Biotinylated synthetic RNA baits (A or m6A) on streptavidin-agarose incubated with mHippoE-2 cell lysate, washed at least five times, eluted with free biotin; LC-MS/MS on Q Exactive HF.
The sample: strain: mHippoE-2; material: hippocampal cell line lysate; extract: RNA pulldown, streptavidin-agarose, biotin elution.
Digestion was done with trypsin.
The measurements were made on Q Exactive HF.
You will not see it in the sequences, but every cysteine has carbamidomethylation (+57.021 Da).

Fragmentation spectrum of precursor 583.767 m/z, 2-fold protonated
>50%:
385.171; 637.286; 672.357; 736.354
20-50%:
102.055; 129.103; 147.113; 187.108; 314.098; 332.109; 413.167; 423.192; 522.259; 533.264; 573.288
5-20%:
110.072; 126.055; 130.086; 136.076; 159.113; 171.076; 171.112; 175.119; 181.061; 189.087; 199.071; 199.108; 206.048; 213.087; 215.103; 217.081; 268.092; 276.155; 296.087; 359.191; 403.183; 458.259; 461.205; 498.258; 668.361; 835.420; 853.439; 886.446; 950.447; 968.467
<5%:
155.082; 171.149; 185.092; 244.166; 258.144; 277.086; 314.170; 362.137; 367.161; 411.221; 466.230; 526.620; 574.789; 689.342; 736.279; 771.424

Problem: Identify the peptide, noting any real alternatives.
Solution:
1. ESDVVDVM[+15.9949]EK: almost certain, 99%

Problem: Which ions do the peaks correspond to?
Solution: 147.113: y1, 276.155: y2, 423.192: y3, 522.259: y4, 637.286: y5, 736.354: y6, 835.420: y7, 950.447: y8, 217.081: b2, 332.109: b3, 129.103: y1-H2O, 130.086: y1-NH3, 258.144: y2-H2O, 359.191: y3-CH4SO, 458.259: y4-CH4SO, 573.288: y5-CH4SO, 672.357: y6-CH4SO, 771.424: y7-CH4SO, 886.446: y8-CH4SO, 199.071: b2-H2O, 314.098: b3-H2O, 413.167: b4-H2O, 102.055: a1, 189.087: a2, 187.108: int DV-CO, 215.103: int DV, 277.086: int M[+15.9949]E, 314.170: int DVV, 362.137: int DVM[+15.9949], 461.205: int VDVM[+15.9949]
Probably co-isolated: TPDGQGLSTYK, 2+, precursor 583.79. Ions: 199.108: b2, 411.221: y3, 498.258: y4, 668.361: y6, 853.439: y8, 968.467: y9